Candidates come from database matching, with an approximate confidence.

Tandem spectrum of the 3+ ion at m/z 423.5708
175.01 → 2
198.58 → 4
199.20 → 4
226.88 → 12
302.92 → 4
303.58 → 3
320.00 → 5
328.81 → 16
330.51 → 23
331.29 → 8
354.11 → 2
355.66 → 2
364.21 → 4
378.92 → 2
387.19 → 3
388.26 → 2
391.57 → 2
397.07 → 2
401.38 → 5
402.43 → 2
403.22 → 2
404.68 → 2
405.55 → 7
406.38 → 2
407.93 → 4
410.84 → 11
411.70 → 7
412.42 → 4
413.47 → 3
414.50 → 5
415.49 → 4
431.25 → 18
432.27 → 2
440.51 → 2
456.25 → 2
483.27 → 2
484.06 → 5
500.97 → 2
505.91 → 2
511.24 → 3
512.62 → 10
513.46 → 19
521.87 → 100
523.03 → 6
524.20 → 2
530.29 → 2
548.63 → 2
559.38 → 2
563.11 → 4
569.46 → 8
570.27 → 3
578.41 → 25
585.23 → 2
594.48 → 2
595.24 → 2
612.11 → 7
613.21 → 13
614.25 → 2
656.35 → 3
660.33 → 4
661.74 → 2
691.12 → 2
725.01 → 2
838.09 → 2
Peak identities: 175.01 y1, 226.88 b2, 302.92 y2, 328.81 y5++, 410.84 b7-H2O++, 431.25 y3, 432.27 y3 M+1, 484.06 b4, 512.62 y8-H2O++, 521.87 y8++, 569.46 y9-H2O++ or y9-NH3++, 578.41 y9++, 613.21 b5, 614.25 b5 M+1, 656.35 y5
Possible identities:
#1 LIKEEPQQQR 0.99
Mods: none | Matched intensity: 56% | Bond coverage: 7 of 9 | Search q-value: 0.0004 | Residues whose order the peaks leave open: K3-E4, P6-Q7

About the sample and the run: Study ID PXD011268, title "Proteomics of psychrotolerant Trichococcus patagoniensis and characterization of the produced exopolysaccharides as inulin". In terms of species, the sample is from Trichococcus patagoniensis. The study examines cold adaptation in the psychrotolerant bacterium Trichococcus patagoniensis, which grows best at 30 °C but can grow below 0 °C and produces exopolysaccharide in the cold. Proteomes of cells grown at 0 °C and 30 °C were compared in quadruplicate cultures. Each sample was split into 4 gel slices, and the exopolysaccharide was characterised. Recorded for this sample: strain: DSM 18806T; material: cells; treatment: growth at 30 °C; extract: French press lysate, in-gel tryptic digest; fraction: gel slice a. The proteins underwent trypsin digestion. Fragment spectra were generated by CID and measured on LTQ Orbitrap. MS2 resolution: low (0.5 m/z tolerance).